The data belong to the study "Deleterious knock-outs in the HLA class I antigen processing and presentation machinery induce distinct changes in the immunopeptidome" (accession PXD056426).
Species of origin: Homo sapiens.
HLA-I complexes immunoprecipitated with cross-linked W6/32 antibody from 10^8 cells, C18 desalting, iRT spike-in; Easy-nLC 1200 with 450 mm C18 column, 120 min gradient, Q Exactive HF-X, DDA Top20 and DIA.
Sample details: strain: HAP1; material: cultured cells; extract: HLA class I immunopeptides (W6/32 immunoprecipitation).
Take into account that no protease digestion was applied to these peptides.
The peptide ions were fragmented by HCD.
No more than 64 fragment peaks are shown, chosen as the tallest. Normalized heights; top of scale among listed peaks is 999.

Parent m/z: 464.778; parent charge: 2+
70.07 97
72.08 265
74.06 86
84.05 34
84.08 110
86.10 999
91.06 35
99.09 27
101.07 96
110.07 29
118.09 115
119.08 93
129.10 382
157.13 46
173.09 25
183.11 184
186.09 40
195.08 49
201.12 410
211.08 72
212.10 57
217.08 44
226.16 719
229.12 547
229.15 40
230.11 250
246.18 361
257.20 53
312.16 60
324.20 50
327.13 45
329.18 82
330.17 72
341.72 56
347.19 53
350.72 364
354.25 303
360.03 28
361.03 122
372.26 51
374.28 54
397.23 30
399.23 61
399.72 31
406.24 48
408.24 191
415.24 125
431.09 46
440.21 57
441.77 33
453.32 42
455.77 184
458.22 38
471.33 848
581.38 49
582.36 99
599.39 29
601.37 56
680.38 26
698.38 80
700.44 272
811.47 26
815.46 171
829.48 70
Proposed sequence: LDTQPKKV
Estimated probability: 0.99
Not ruled out: n/a
PTMs: none | Chemical formula: C41H73N11O13 | Calculated mass: 927.5389 Da | Intensity explained: 79% | Backbone bonds with an ion: 7 of 7 | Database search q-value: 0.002 | Protein: Transcription factor E2-alpha (TCF3, P15923) | Taxon: Homo sapiens
Peak annotations: 118.09: y1, 246.18: y2, 374.28: y3, 471.33: y4, 599.39: y5, 700.44: y6, 350.72: y6^2, 815.46: y7, 408.24: y7^2, 229.12: b2, 330.17: b3, 458.22: b4, 811.47: b7, 406.24: b7^2, 229.15: y2-17, 453.32: y4-18, 582.36: y5-17, 341.72: y6-18^2, 399.23: y7-18^2, 399.72: y7-17^2, 312.16: b3-18, 440.21: b4-18, 397.23: b7-18^2, 201.12: a2, 455.77: parent-18^2, 212.10: int. TQ-18, 217.08: int. DT, 226.16: int. PK, 230.11: int. TQ, 257.20: int. KK, 354.25: int. PKK, 70.07: P immonium, 72.08: V immonium, 74.06: T immonium, 84.05: Q-17 immonium, 84.08: K-17 immonium, 86.10: L/I immonium, 101.07: Q immonium